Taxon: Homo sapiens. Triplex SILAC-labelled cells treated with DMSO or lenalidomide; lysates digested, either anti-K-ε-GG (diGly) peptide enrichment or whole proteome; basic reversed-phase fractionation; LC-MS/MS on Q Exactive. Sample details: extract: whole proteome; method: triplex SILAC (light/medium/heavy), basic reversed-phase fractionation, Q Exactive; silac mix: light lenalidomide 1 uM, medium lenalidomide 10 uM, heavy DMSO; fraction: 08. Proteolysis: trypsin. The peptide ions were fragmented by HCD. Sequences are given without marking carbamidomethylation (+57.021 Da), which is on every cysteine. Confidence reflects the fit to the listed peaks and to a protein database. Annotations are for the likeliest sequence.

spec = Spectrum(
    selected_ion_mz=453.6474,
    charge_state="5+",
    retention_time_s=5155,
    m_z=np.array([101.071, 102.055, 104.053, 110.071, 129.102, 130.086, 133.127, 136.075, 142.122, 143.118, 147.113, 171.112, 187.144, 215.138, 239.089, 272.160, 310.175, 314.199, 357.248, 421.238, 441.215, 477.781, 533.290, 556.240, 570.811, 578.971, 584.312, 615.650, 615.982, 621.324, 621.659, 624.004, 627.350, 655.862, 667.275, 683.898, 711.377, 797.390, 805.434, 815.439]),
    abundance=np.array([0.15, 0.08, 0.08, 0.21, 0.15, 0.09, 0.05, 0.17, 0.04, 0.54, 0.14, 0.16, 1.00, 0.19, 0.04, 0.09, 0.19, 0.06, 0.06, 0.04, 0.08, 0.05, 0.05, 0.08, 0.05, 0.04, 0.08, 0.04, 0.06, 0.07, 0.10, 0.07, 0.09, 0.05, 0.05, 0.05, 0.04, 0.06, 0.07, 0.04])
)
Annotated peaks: 147.113 (y1 +K); 310.175 (y2 +Y); 441.215 (y3 +M); 556.240 (y4 +D); 797.390 (y6 +LQ); 584.312 (y14 3+); 215.138 (b2 +TL); 272.160 (b3 +G); 129.102 (y1-H2O); 130.086 (y1-NH3); 667.275 (y5-NH3); 187.144 (a2); 143.118 (internal LG-CO); 171.112 (internal LG); 101.071 (Imm-Q); 102.055 (Imm-E); 104.053 (Imm-M); 110.071 (Imm-H); 136.075 (Imm-Y)
Best hit: TLGIEPEKLVHHILQDMYK 90%
Molecular formula: C103H166N26O29S | Matched intensity: 76% | Source protein: THUMP domain-containing protein 1 (THUMPD1, Q9NXG2) | Position in protein: 132-150 | Order taken from the database: T1-L2, I4-E5, P6-I13, L14-Q15